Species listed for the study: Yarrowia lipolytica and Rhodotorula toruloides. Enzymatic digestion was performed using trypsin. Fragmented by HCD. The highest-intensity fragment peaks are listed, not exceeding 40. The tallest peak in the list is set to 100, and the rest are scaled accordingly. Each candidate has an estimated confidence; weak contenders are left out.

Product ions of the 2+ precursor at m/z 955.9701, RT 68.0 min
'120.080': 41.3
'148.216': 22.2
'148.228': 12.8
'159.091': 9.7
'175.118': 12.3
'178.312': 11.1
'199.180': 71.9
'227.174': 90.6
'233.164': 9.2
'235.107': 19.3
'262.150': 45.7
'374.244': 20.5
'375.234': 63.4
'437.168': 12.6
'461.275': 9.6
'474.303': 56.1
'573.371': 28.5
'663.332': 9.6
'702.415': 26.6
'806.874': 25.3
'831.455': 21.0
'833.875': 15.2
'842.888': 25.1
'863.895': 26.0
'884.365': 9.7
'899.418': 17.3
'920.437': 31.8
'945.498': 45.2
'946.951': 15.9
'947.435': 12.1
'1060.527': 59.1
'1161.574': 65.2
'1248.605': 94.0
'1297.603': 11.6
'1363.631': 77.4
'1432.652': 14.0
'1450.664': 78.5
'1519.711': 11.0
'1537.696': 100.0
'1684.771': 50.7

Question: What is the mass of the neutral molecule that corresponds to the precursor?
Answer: Result 1909.926 Da; calc: (m/z − 1.00728) × 2.

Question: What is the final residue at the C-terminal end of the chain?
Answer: Arginine, i.e. R.

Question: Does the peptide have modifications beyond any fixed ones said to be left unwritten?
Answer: No, there is none to report.

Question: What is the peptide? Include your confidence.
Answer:
- LLFSSDSTDNEEVVLSR (prob. 99%)

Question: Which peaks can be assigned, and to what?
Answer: [(175.12, "y1"), (262.15, "y2"), (375.23, "y3"), (474.30, "y4"), (573.37, "y5"), (702.42, "y6"), (831.46, "y7"), (945.50, "y8"), (1060.53, "y9"), (1161.57, "y10"), (1248.61, "y11"), (1363.63, "y12"), (1450.66, "y13"), (1537.70, "y14"), (1684.77, "y15"), (842.89, "y15++"), (227.17, "b2"), (374.24, "b3"), (461.28, "b4"), (663.33, "b6"), (1432.65, "y13-H2O"), (833.88, "y15-H2O++"), (199.18, "a2"), (235.11, "internal FS"), (437.17, "internal FSSD"), (120.08, "immonium F")]

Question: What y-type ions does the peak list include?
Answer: y1, y2, y3, y4, y5, y6, y7, y8, y9, y10, y11, y12, y13, y14 and y15.

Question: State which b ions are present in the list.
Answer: b2, b3, b4 and b6.

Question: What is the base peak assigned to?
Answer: For m/z 1537.696, the assignment is y14: the last 14 residues (SSDSTDNEEVVLSR), charge 1+.

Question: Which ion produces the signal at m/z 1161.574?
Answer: The peak at m/z 1161.574 belongs to y10, i.e. the last 10 residues (TDNEEVVLSR), charge 1+.